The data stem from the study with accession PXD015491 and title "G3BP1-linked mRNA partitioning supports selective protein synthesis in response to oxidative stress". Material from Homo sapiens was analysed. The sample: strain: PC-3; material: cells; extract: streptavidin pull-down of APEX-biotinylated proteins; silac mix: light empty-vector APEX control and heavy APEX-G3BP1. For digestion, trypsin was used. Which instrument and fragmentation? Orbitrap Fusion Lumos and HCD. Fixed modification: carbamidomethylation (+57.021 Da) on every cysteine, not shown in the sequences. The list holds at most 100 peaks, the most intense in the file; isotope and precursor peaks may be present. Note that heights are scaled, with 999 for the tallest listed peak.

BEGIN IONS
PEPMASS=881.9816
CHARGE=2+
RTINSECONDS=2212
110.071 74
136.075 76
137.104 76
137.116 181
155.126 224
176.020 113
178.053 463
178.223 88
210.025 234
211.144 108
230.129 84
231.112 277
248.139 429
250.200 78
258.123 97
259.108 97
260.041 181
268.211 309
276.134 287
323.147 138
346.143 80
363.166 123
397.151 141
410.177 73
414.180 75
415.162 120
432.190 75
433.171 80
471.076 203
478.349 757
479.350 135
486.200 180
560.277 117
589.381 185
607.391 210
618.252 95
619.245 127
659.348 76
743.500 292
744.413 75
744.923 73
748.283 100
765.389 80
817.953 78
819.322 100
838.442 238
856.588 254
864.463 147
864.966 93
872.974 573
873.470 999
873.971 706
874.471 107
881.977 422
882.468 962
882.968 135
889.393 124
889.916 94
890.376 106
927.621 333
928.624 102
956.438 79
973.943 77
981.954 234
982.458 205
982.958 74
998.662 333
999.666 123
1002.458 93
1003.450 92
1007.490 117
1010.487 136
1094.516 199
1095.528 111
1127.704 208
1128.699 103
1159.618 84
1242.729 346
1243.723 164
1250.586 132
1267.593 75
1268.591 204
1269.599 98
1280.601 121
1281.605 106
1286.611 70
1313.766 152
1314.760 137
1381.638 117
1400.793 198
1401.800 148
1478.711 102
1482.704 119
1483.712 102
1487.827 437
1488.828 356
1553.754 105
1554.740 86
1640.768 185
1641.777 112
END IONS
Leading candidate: QFSSADEAALK(+8)EPIIK(+8)
Conf.: 0.99
PTMs: a heavy SILAC label on K11 and a heavy SILAC label on K16
Molecular formula: C66[13C]12H127N15[15N]4O26
Theoretical neutral mass: 1761.9484 Da
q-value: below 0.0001
Protein match: Methylcrotonoyl-CoA carboxylase beta chain, mitochondrial (MCCC2, Q9HCC0)
Measured neutral mass: 1761.949 Da
Residues the ladder does not order: P13-I14
Ions assigned: 137.116 (y1-H2O) | 155.126 (y1) | 211.144 (int(PI)) | 248.139 (a2) | 250.200 (y2-H2O) | 258.123 (b2-H2O) | 259.108 (b2-NH3) | 268.211 (y2) | 276.134 (b2) | 346.143 (b3-NH3) | 363.166 (b3) | 432.190 (b4-H2O) | 433.171 (b4-NH3) | 478.349 (y4) | 479.350 (y4 iso1) | 589.381 (y5-H2O) | 607.391 (y5) | 618.252 (b6-H2O) | 619.245 (b6-NH3) | 743.500 (y6) | 744.413 (y14^2) | 748.283 (b7-NH3) | 817.953 (y15^2) | 819.322 (b8-NH3) | 856.588 (y7) | 872.974 (p-H2O^2) | 873.470 (p-NH3^2) | 873.971 (p-NH3^2 iso1) | 874.471 (p-NH3^2 iso2) | 881.977 (p^2) | 927.621 (y8) | 928.624 (y8 iso1) | 998.662 (y9) | 999.666 (y9 iso1) | 1002.458 (b10-H2O) | 1127.704 (y10) | 1128.699 (y10 iso1) | 1242.729 (y11) | 1243.723 (y11 iso1) | 1267.593 (b12-H2O) | 1268.591 (b12-NH3) | 1269.599 (b12-NH3 iso1) | 1313.766 (y12) | 1314.760 (y12 iso1) | 1400.793 (y13) | 1401.800 (y13 iso1) | 1478.711 (b14-NH3) | 1487.827 (y14) | 1488.828 (y14 iso1)